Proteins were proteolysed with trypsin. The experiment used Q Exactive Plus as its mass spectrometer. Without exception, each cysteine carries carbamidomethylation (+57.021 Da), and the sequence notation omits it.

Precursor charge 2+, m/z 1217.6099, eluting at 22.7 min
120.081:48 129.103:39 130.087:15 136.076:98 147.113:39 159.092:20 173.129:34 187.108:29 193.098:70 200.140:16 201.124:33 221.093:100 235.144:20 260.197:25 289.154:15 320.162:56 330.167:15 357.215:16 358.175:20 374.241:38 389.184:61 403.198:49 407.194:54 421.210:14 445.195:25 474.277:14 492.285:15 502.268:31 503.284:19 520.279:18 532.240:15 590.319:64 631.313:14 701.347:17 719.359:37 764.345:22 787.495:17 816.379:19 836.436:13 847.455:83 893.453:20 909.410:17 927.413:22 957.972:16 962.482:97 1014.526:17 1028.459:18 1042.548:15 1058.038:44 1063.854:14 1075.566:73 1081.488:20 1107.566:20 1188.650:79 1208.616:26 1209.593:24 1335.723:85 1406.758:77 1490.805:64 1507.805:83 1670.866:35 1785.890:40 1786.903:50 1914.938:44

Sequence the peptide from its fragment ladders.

The precursor is at m/z 1217.6099, its charge is 2+, and its neutral mass is 2433.205 Da.

Reading the y ions from the C-terminus, with water plus a proton (19.018) as the start:
y1 147.113: +128.095 = K
y2 260.197: +113.084 = L/I
y3 374.241: +114.044 = N
y4 503.284: +129.043 = E
y5 590.319: +87.035 = S
y6 719.359: +129.040 = E
y7 847.455: +128.096 = K
y8 962.482: +115.027 = D
y9 1075.566: +113.084 = L/I
y10 1188.650: +113.084 = L/I
y11 1335.723: +147.073 = F
y12 1406.758: +71.035 = A
y13 1507.805: +101.047 = T
y14 1670.866: +163.061 = Y
y15 1785.890: +115.024 = D
y16 1914.938: +129.048 = E
Gap between the last y ion and the whole peptide (MH+): 519.27 = a gap of unknown composition

Series: b; read from: N-terminus; start: a proton (1.007):
b2 221.093: +220.086 = a gap that could be G + Y
b3 320.162: +99.069 = V
b4 407.194: +87.032 = S
b5 520.279: +113.085 = L/I
b7 764.345: +244.066 = a gap that could be D + E
b8 927.413: +163.068 = Y
b9 1028.459: +101.046 = T

Partial sequence: [220.086]VSLEDYTAFLLDKESENLK. Mass does not tell L from I, so L stands for either.

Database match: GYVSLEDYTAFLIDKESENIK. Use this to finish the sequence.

220.086: GY, 220.085 by calculation
Total: 2433.195 Da calculated, 2433.205 Da from the precursor.

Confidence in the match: near certain, 99%
Assignments:
221.093 → b2
136.076 → imm. Y
962.482 → y8
1335.723 → y11
1507.805 → y13
847.455 → y7
1188.650 → y10
1406.758 → y12
1075.566 → y9
193.098 → a2
590.319 → y5
389.184 → b4-H2O
320.162 → b3
407.194 → b4
1786.903 → y15 M+1
120.081 → imm. F
1058.038 → y18²⁺
1914.938 → y16
1785.890 → y15
129.103 → y1-H2O
147.113 → y1
374.241 → y3
719.359 → y6
1670.866 → y14
173.129 → int(SL-CO)
201.124 → int(SL)
502.268 → b5-H2O
187.108 → int(VS)
445.195 → int(SLED)
260.197 → y2
927.413 → b8
764.345 → b7
1107.566 → y19²⁺
1081.488 → b10-H2O
893.453 → y15²⁺
503.284 → y4
1028.459 → b9
520.279 → b5
701.347 → y6-H2O
909.410 → b8-H2O
957.972 → y16²⁺
357.215 → y3-NH3
492.285 → a5
130.087 → y1-NH3
330.167 → int(SLE)
631.313 → b6-H2O